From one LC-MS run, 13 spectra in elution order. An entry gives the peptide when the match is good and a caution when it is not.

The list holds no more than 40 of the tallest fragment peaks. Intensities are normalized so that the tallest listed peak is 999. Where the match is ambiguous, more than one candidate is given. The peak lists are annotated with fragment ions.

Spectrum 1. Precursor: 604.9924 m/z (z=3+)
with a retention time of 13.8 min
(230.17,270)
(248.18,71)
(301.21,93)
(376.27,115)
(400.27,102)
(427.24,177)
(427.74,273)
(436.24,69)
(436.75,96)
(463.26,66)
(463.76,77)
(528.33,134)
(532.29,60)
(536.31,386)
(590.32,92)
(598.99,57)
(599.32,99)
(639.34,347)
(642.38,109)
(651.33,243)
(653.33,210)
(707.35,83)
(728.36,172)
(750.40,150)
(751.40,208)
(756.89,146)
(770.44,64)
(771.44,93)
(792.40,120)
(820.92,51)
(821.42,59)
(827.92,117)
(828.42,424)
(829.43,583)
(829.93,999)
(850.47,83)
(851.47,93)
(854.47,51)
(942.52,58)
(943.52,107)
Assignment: not identified

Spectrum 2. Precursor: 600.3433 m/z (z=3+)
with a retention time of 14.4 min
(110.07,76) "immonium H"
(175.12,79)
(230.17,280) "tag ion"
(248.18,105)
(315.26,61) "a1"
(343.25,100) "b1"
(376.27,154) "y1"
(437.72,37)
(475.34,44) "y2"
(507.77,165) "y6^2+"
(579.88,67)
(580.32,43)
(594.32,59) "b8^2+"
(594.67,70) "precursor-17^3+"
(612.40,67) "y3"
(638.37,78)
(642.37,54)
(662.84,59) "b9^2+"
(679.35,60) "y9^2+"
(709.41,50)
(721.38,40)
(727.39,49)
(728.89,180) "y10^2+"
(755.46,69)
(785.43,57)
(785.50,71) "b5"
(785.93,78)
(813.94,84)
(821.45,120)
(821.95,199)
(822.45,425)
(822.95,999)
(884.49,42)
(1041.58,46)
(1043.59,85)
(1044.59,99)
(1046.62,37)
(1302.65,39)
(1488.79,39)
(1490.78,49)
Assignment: (+229.16)-IVTLENHEHVK(+229.16) plus a sodium ion in place of a proton (+21.982 Da), site not determined, probable

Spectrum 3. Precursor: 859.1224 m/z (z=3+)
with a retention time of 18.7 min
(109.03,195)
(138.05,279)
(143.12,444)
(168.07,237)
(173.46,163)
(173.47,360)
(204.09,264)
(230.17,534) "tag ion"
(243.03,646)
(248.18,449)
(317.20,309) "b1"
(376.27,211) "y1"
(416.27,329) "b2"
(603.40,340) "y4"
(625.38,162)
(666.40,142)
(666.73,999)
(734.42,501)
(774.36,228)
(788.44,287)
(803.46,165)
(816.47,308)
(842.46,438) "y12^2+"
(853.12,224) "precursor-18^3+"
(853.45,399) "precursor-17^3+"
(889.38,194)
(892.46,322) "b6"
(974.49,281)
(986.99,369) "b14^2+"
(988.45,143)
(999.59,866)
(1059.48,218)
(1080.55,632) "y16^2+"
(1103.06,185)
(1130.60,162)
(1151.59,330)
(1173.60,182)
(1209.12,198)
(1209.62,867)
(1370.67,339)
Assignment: (+229.16)-SVPTYDK(+229.16)APEMSADGVAK(+229.16) and a sodium ion in place of a proton (+21.982 Da), position not fixed by the fragments, possible

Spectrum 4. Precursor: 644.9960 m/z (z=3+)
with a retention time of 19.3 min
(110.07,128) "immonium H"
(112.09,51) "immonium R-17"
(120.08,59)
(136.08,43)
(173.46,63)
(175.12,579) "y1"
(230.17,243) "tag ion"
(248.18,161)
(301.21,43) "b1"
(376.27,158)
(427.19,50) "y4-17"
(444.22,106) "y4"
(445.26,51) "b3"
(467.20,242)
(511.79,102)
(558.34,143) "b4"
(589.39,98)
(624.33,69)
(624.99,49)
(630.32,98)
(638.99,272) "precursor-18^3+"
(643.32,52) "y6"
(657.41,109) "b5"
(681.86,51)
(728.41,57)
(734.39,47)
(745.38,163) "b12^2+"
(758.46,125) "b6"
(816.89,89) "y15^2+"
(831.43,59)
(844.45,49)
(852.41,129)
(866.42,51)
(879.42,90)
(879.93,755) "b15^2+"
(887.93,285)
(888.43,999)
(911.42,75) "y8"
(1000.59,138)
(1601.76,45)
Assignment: (+229.16)-AGSIVTIEMHAQPGDR and a sodium ion in place of a proton (+21.982 Da), position not fixed by the fragments, probable

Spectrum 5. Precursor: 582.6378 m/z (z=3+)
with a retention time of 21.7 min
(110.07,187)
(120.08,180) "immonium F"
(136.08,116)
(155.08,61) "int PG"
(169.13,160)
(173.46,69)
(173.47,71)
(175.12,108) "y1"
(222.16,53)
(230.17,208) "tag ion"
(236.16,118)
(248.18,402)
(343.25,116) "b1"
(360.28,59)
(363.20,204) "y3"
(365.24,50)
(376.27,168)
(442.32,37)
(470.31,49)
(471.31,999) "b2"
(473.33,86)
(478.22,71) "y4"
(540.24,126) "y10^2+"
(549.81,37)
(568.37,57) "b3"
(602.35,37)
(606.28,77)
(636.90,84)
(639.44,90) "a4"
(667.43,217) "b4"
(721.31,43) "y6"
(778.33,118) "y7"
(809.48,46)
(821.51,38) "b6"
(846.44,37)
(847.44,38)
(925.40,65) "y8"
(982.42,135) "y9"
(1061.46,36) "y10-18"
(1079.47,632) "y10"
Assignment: (+229.16)-IQPVPGFGNEN(+0.98)STR, likely; alternatively (+229.16)-IQPVPGFGN(+0.98)ENSTR, unlikely

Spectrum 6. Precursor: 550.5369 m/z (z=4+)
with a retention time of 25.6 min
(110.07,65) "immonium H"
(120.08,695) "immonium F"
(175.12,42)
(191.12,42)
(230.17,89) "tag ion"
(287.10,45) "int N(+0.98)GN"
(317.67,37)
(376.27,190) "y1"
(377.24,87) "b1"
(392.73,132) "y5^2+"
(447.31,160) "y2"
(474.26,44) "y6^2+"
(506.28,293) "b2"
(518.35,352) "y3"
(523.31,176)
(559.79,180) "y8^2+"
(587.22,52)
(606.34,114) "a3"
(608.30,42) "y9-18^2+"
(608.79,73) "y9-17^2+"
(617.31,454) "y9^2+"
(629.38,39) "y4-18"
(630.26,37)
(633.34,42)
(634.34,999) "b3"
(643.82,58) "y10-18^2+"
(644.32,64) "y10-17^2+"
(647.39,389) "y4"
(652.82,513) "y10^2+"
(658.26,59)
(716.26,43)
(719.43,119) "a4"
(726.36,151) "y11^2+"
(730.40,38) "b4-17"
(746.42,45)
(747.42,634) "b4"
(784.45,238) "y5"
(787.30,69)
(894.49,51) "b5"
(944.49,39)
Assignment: (+229.16)-FEQLFAN(+0.98)GNYHEAAK(+229.16) selected as M+1, probable
Calculated monoisotopic mass: 2197.1210 Da
Backbone bonds with an ion: 13 of 14

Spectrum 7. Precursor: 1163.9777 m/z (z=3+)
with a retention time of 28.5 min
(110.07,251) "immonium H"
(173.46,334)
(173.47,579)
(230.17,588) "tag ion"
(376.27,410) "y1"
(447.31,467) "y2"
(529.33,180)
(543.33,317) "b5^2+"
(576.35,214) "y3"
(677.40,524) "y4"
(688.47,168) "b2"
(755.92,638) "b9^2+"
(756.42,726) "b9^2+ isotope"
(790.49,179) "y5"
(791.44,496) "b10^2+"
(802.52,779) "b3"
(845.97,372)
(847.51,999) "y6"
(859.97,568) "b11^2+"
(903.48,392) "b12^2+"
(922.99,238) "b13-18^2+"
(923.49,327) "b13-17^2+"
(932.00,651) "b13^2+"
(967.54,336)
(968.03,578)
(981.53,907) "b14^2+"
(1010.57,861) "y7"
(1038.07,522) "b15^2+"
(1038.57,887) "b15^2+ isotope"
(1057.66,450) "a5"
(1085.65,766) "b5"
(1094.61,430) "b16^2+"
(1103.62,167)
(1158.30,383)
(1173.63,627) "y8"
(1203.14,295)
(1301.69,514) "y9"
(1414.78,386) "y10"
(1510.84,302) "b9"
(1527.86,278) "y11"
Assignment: (+229.16)-TK(+229.16)NPWPNVDAHSGVLLQYYGLTEAK(+229.16) selected as M+1, confident
Calculated monoisotopic mass: 3487.9072 Da
Backbone bonds with an ion: 19 of 24

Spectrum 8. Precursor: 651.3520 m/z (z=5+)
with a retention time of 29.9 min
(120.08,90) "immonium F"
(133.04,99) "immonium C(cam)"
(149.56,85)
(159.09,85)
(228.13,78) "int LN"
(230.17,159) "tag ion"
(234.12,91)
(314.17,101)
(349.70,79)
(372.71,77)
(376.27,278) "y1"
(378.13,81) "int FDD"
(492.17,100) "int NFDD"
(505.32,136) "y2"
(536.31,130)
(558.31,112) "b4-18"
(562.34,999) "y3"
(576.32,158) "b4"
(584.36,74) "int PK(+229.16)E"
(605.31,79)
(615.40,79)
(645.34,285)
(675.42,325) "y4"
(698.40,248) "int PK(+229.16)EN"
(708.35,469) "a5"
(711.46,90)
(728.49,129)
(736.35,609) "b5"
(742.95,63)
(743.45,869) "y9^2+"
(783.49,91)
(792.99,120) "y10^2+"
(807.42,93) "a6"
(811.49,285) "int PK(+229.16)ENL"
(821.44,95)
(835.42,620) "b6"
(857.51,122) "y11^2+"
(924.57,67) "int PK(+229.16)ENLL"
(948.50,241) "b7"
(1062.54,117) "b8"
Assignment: (+229.16)-ASSTC(+57.02)VLNFDDVEVPK(+229.16)ENLLGEK(+229.16) selected as M+1, confident
Calculated monoisotopic mass: 3250.7364 Da
Backbone bonds with an ion: 12 of 22

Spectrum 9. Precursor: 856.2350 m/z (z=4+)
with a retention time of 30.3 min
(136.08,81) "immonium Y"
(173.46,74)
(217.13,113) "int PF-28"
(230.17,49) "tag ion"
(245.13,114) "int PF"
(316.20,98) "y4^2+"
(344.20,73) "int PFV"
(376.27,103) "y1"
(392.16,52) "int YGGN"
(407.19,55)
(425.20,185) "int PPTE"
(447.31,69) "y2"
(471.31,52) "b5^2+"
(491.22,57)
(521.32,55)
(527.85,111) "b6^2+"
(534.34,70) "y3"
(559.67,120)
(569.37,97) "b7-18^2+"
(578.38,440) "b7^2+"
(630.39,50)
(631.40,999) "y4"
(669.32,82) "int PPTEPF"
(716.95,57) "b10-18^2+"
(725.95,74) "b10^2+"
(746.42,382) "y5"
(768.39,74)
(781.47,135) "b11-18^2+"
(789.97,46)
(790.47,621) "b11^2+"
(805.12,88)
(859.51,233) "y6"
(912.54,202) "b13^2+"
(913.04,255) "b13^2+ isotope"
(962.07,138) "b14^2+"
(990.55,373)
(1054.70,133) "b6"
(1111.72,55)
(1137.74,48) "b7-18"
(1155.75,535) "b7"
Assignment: (+229.16)-K(+229.16)GSPLLTPPTEPFVYGGNVM(+15.99)IDPSAK(+229.16) selected as M+3, probable
Calculated monoisotopic mass: 3417.8827 Da
Backbone bonds with an ion: 13 of 25

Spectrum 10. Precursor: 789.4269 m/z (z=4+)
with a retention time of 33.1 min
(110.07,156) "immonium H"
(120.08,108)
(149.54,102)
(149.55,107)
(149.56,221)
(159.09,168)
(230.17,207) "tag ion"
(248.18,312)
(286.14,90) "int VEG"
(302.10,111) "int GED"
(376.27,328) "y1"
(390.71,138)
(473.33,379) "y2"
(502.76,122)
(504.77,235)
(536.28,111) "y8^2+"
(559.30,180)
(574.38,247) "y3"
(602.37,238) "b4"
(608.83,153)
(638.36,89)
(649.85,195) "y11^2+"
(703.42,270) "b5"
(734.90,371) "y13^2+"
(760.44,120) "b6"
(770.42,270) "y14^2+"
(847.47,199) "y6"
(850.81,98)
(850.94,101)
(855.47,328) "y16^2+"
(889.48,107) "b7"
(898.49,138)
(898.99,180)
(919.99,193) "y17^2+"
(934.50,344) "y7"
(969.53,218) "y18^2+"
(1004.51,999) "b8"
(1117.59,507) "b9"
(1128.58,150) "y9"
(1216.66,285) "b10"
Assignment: (+229.16)-TGTLTGEDLVVEGIAGLGLGHSGTDTPK(+229.16) selected as M+1, confident
Calculated monoisotopic mass: 3152.6971 Da
Backbone bonds with an ion: 19 of 27

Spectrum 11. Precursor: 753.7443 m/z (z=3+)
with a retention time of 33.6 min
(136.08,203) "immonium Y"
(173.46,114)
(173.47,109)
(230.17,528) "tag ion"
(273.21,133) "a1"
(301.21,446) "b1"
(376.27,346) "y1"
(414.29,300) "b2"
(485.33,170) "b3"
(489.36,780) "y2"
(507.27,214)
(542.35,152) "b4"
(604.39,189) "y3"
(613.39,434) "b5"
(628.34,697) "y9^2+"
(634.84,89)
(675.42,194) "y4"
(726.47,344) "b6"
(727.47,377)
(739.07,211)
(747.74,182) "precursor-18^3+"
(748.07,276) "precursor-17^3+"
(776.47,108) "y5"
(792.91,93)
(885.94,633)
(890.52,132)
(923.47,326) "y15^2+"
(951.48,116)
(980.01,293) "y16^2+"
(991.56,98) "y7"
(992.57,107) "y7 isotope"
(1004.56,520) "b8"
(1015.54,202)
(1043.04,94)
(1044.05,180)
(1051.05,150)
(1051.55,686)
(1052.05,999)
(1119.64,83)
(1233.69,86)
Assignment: (+229.16)-AIAGALYDLETNTADLK(+229.16) plus a sodium ion in place of a proton (+21.982 Da), site not determined, probable

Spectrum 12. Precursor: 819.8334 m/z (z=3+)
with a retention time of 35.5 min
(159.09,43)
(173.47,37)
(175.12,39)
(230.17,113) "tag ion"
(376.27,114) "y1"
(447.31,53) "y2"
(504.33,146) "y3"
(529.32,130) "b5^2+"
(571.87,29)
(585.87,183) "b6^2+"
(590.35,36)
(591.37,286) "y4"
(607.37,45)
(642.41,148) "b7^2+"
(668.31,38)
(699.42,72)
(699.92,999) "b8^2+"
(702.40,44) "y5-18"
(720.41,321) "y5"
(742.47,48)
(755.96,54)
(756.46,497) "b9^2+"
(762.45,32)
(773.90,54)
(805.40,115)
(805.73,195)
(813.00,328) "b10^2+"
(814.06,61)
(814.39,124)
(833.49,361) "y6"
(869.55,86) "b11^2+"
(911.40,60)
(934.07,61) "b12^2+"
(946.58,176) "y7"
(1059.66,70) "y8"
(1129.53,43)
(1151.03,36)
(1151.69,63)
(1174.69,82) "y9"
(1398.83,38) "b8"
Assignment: (+229.16)-GK(+229.16)LNE(+57.02)LIDIIIESGAK(+229.16), likely

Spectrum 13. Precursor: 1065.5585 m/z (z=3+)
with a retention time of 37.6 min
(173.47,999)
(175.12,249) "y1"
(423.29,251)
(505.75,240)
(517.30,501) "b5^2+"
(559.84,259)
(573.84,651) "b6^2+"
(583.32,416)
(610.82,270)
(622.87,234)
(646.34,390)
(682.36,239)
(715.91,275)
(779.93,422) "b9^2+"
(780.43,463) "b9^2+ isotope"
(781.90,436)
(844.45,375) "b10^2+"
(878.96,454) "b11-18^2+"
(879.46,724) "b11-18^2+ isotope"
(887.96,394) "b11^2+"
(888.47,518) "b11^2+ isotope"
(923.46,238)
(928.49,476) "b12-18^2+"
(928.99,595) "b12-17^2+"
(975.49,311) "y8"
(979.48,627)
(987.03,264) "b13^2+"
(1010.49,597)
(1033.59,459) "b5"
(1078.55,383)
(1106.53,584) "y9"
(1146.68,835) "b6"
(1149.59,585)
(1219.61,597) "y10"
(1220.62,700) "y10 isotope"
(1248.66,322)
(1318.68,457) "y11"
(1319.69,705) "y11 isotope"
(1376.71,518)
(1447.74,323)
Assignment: (+229.16)-K(+229.16)ESETLPWEESVVIMEVMEQALR selected as M+3, probable
Calculated monoisotopic mass: 3190.6660 Da
Backbone bonds with an ion: 10 of 22

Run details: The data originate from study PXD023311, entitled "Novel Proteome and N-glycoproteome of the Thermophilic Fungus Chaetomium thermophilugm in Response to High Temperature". The biological source of the sample is Thermochaetoides thermophila. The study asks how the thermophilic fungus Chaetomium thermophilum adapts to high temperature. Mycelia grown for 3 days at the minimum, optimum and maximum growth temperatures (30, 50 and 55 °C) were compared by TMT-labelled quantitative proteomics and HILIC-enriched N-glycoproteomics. Experimental condition: strain: CGMCC 3.17990; material: mycelium; medium: CCM medium; time: 3 days growth; temperature: 30, 50 and 55 °C mixed in one TMT set; fraction: 18. Proteins were digested with trypsin. Instrument used: Q Exactive Plus. Fragmentation used: HCD.